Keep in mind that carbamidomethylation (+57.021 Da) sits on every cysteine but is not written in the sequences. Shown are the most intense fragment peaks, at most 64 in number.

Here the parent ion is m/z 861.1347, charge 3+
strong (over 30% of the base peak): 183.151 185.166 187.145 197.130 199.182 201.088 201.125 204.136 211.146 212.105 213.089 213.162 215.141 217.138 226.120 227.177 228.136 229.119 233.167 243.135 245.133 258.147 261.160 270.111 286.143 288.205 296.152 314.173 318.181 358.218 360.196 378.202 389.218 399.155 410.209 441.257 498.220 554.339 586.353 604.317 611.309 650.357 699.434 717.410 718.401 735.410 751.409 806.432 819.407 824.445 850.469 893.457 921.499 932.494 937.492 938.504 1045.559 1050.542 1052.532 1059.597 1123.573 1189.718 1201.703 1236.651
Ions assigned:
217.138,a2
245.133,b2
258.147,y2-18
270.111,internal PDG
286.143,internal GEV
358.218,b3
360.196,internal IYT-18
378.202,internal IYT
399.155,internal PDGE
498.220,internal PDGEV
604.317,b5-18
611.309,internal PDGEVI
650.357,y5
717.410,b6-18
735.410,b6
751.409,y6
850.469,y7
937.492,y8
1052.532,y9
1123.573,y10
1236.651,y11
Peptide: MLIYTILPDGEVIADSVTFQVEK (high)
Matched intensity: 34%; Cleavages seen: 10 of 22; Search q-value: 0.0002; Precursor neutral mass: 2580.382 Da; Order not shown by the fragments: M1-L2, Y4-I6, L7-V12, F19-K23

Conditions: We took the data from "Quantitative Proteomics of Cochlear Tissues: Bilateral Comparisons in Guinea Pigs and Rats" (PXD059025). The study covers Rattus norvegicus and Cavia porcellus. Conditions of this sample: run type: fraction series; material: cochlea (whole tissue); health: healthy; extract: SDS-PAGE in-gel trypsin digest; fraction: gel slice 2. Proteins were proteolysed with trypsin. MS/MS on Q Exactive, fragmentation by HCD.